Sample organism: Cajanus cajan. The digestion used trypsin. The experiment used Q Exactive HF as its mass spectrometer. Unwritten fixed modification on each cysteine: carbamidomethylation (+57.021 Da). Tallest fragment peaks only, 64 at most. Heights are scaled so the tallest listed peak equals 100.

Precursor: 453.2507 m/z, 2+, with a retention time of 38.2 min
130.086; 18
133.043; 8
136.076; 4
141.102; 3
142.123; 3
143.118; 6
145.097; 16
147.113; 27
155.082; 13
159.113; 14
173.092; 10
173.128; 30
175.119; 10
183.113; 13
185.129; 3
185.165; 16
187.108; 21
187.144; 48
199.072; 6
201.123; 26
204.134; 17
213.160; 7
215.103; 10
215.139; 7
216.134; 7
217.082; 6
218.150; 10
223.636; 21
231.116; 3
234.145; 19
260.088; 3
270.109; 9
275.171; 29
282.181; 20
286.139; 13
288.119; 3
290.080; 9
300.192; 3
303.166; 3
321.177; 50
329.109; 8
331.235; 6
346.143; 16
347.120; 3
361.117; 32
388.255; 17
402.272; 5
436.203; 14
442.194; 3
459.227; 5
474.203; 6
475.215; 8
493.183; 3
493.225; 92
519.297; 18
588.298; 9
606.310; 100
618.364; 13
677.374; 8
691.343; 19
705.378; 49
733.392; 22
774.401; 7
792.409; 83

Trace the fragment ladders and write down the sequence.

Neutral mass 904.487 Da (precursor m/z 453.2507, 2+).

y-ion ladder, read starting at the C-terminus, from H2O plus a proton (19.018):
y1 147.113: +128.095 = K
y2 234.145: +87.032 = S
y3 321.177: +87.032 = S
y4 436.203: +115.026 = D
y5 493.225: +57.022 = G
y6 606.310: +113.085 = L/I
y7 705.378: +99.068 = V
y8 792.409: +87.031 = S
MH+ exceeds the last y ion by 113.09, corresponding to L/I

Here is the b series, read from the N-terminus and starting from a proton (1.007):
b2 201.123: +200.116 = a gap that could be L/I + S, or T + V
b3 300.192: +99.069 = V

The peptide that matches is ISVIGDSSK, with a calculated mass of 904.487 Da. Caveat: nothing in these steps tells L from I.

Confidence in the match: 98%
Explained peaks:
130.086: y1-NH3
147.113: y1
159.113: int(SV-CO)
173.128: a2
183.113: b2-H2O
185.165: int(VI-CO)
187.108: int(SV)
201.123: b2
213.160: int(VI)
216.134: y2-H2O
234.145: y2
260.088: int(GDS)
282.181: b3-H2O
286.139: int(IGD)
300.192: b3
303.166: y3-H2O
321.177: y3
347.120: int(GDSS)
436.203: y4
475.215: y5-H2O
493.225: y5
588.298: y6-H2O
606.310: y6
705.378: y7
774.401: y8-H2O
792.409: y8
Probable second peptide in the scan: ATDVMIAGK/2 at m/z 453.24, with b2 173.092, y2 204.134, y3 275.171, b3 288.119, y4 388.255, y5 519.297, y6 618.364, y7 733.392